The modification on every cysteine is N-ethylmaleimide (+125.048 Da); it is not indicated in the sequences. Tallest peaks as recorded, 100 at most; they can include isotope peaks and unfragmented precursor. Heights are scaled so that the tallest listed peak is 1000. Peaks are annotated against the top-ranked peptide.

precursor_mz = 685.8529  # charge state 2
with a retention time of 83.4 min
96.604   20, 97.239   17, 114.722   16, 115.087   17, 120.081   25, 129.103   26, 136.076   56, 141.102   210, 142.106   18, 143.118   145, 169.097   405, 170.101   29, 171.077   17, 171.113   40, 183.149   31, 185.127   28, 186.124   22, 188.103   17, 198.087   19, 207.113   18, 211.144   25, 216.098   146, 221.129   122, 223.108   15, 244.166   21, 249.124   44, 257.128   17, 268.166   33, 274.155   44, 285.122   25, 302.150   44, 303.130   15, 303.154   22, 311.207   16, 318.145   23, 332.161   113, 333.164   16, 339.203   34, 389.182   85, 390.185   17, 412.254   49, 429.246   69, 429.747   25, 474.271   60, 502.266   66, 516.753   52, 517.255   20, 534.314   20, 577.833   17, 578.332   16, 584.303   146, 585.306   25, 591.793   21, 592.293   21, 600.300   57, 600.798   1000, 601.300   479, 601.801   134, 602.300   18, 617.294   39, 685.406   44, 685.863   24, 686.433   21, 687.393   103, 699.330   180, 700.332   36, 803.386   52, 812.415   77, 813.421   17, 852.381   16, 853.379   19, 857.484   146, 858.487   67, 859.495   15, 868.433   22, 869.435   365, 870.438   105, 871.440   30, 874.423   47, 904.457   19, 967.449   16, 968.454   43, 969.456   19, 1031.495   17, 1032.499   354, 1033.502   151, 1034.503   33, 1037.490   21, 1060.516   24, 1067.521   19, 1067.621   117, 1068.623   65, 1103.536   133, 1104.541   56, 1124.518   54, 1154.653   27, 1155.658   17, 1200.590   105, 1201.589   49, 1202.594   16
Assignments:
- y1 +R(+10), 185.127
- y3 +NI, 412.254
- y5 +GD, 584.303
- y6 +D, 699.330
- y7 +L, 812.415
- y8 +G, 869.435
- y9 +Y, 1032.499
- y9++, 516.753
- y10 +A, 1103.536
- y11 +P, 1200.590
- y11++, 600.798
- b2 +GI, 171.113
- b3 +P, 268.166
- b4 +A, 339.203
- b5 +Y, 502.266
- y11-H2O++, 591.793
- a2, 143.118
- a4, 311.207
- a5, 474.271
- PA-CO internal, 141.102
- PA internal, 169.097
- IP-CO internal, 183.149
- IP internal, 211.144
- PAY internal, 332.161
- PAYG internal, 389.182
- PAYGLD internal, 617.294
- imm Y, 136.076
- PA-CO internal M+1, 142.106
- PA internal M+1, 170.101
- PAY internal M+1, 333.164
- PAYG internal M+1, 390.185
- y9++ M+1, 517.255
- y5 M+1, 585.306
- y11-H2O++ M+1, 592.293
- y11++ M+1, 601.300
- y11++ M+2, 601.801
- y11++ M+3, 602.300
- y6 M+1, 700.332
- y7 M+1, 813.421
- y8 M+1, 870.438
- y8 M+2, 871.440
- y9 M+1, 1033.502
- y9 M+2, 1034.503
- y10 M+1, 1104.541
- y11 M+1, 1201.589
- y11 M+2, 1202.594
Proposed sequence: GIPAYGLDGDNIR(+10) (prob. 99%)
Monoisotopic mass: 1369.6865 Da; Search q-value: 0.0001

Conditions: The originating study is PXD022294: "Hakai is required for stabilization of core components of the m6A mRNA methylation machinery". Species: Drosophila melanogaster. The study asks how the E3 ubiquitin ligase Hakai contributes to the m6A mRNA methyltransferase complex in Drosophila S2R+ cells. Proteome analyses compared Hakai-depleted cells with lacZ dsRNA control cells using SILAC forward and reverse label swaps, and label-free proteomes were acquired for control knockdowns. Sample conditions: strain: S2R+; material: cells; silac mix: Hakai knockdown (heavy) vs lacZ control knockdown (light), forward. The sample was digested using trypsin. Tandem mass spectra were obtained on Q Exactive Plus by means of HCD fragmentation.